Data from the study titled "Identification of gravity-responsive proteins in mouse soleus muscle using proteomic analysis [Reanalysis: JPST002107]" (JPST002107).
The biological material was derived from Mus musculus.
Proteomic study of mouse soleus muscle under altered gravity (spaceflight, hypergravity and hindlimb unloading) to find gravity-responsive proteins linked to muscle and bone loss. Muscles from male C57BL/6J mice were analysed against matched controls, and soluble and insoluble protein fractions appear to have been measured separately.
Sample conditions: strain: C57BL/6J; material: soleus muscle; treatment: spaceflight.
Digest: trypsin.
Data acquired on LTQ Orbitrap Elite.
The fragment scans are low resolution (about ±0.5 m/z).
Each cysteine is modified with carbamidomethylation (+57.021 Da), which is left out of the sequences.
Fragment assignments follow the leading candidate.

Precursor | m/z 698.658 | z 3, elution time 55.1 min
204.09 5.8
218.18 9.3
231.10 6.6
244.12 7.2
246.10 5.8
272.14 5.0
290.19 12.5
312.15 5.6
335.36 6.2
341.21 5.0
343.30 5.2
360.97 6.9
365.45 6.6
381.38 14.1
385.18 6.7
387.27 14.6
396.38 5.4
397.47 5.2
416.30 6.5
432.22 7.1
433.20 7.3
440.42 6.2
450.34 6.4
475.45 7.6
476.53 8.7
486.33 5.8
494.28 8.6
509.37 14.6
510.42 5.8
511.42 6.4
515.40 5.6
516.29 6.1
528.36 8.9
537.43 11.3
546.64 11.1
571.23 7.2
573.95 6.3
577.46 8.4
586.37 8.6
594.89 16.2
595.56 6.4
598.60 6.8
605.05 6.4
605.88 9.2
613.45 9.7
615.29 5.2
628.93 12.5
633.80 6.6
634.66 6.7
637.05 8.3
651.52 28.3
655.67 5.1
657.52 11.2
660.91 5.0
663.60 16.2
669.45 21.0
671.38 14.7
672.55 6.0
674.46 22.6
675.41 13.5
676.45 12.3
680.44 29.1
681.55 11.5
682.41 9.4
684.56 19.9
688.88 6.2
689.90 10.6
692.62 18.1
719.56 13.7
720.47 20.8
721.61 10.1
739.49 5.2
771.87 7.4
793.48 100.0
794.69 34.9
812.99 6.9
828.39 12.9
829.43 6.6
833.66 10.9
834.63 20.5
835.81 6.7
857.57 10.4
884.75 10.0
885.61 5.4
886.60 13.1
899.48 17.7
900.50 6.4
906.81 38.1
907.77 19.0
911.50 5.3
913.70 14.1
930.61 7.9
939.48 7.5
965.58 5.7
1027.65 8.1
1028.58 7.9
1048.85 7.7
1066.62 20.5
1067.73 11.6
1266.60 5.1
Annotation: y7+ = 793.48, y8+ = 906.81, b10++ = 651.52, y6-H2O+ = 674.46, y9+ = 1066.62, y8+ 13C = 907.77, y6+ = 692.62, b7+ = 899.48, b9++ = 594.89, a4+ = 509.37, y3+ = 381.38, b6+ = 828.39, y9+ 13C = 1067.73, b4+ = 537.43, b14++ = 857.57, y2+ = 218.18, y4+ = 494.28, y5-H2O+ = 577.46, y10++ = 598.60, b6+ 13C = 829.43, y5+ = 595.56, b7+ 13C = 900.50, y11+ = 1266.60
Candidate peptides: {"K[Carbamyl]HNNCMAECLTPTIYAK": "medium", "[Carbamyl]-KHNNCMAECLTPTIYAK": "very low"}
Taxon: Mus musculus
Observed mass: 2092.952 Da